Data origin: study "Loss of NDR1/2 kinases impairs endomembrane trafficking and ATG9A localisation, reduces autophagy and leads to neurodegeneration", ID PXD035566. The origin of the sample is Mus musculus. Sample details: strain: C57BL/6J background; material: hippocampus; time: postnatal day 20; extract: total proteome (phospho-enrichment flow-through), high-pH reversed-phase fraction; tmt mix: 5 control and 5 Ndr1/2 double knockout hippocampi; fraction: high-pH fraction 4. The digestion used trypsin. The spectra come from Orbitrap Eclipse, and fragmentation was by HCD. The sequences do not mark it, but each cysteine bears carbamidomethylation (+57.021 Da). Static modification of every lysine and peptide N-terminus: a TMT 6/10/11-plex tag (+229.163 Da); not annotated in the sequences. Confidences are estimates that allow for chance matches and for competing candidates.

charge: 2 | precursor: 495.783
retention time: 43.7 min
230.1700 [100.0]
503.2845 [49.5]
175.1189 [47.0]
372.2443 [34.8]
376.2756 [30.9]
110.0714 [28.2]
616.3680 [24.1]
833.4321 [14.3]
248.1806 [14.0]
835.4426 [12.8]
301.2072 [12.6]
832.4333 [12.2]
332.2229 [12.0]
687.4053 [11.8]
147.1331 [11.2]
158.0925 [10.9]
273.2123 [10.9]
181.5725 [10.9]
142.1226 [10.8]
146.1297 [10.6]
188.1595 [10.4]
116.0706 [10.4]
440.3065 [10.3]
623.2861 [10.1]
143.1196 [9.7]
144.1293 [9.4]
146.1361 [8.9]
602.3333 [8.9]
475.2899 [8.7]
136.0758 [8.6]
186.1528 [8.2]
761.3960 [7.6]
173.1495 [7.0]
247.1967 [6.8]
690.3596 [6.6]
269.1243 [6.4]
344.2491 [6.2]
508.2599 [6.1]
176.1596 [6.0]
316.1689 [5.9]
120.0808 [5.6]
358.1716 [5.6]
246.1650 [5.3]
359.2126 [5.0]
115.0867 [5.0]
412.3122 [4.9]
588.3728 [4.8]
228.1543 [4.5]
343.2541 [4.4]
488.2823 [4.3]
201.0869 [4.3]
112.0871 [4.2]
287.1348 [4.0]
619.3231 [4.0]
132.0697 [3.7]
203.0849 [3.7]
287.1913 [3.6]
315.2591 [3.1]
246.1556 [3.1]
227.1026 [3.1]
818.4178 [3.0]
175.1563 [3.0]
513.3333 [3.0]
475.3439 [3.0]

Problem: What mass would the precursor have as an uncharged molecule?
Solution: Taking the proton mass 1.00728 off the m/z and then multiplying by 2 gives 989.551 Da.

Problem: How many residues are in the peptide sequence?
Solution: Length: 7 residues.

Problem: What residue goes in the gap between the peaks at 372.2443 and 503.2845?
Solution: The peaks are 131.0402 apart, matching methionine (M) with residue mass 131.0405.

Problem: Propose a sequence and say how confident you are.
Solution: AAMLAER (almost certain)

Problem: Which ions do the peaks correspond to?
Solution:
230.17  tag ion
503.28  b3
175.12  y1
372.24  b2
616.37  b4
301.21  b1
687.41  b5
158.09  y1-NH3
273.21  a1
475.29  a3
690.36  y6
344.25  a2
316.17  AML internal
358.17  y3-NH3
588.37  a4
488.28  y4
112.09  immonium R-NH3
287.13  y2-NH3
619.32  y5